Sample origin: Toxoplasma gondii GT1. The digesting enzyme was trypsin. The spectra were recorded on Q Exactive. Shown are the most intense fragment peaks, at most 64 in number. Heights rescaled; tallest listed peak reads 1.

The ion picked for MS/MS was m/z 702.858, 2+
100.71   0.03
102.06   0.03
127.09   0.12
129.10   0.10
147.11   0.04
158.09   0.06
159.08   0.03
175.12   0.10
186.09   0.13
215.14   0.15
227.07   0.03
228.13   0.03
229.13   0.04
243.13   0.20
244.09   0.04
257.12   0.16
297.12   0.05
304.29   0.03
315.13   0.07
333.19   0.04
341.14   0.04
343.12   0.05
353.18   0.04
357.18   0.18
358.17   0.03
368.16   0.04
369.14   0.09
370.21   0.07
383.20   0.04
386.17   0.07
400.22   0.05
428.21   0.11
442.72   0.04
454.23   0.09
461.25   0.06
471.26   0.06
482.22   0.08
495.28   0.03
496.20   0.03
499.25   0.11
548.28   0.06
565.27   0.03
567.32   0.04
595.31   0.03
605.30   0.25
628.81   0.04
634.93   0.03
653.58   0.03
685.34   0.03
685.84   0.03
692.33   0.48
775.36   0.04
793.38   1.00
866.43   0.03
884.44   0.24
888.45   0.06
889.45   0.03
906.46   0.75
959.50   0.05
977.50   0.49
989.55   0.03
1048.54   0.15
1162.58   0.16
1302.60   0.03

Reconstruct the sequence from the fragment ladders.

Taking the precursor at m/z 702.858 with its charge of 2+, we get a neutral mass of 1403.701 Da.

The y series goes from the C-terminus, and its starting value is water plus a proton (19.018):
y1 175.12: +156.10 = R
y3 333.19: +158.07 = a mass that would fit A + S, or G + T
y(n) 461.25: +128.06 = a mass that would fit Q, or A + G
y(n) 548.28: +87.03 = S
y(n) 605.30: +57.02 = G
y(n) 692.33: +87.03 = S
y(n) 793.38: +101.05 = T
y(n) 906.46: +113.08 = L/I
y(n) 977.50: +71.04 = A
y(n) 1048.54: +71.04 = A
y(n) 1162.58: +114.04 = N
Going from the last y ion to the whole peptide (MH+): 242.13 = a mass that would fit E + L/I, or K + N

b ladder, read from the N-terminal end, beginning with a proton (1.007):
b2 243.13: +242.12 = a mass that would fit E + L/I, or K + N
b3 357.18: +114.05 = N
b4 428.21: +71.03 = A
b5 499.25: +71.04 = A

The steps fix <gap 242.12>NAALTSGS<gap 128.06><gap 158.07>R, where a mass stands for residues that they leave open. I and L are not distinguished.

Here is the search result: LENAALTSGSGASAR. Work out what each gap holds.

LE accounts for the 242.12 gap (calc. 242.127).
GA accounts for the 128.06 gap (calc. 128.059).
SA accounts for the 158.07 gap (calc. 158.069).
The peptide's calculated mass is 1403.700 Da.

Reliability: very high
Marked peaks:
102.06	imm(E)
158.09	y1-NH3
159.08	int AS
175.12	y1
186.09	int NA
215.14	a2
229.13	y2-NH3
243.13	b2
244.09	int EN
257.12	int NAA
297.12	int ENA-H2O
315.13	int ENA
333.19	y3
357.18	b3
370.21	int NAAL
386.17	int ENAA
400.22	a4
428.21	b4
461.25	y5
471.26	a5
482.22	b5-NH3
499.25	b5
548.28	y6
595.31	b6-NH3
605.30	y7
692.33	y8
775.36	y9-H2O
793.38	y9
888.45	y10-H2O
906.46	y10
959.50	y11-H2O
977.50	y11
1048.54	y12
1162.58	y13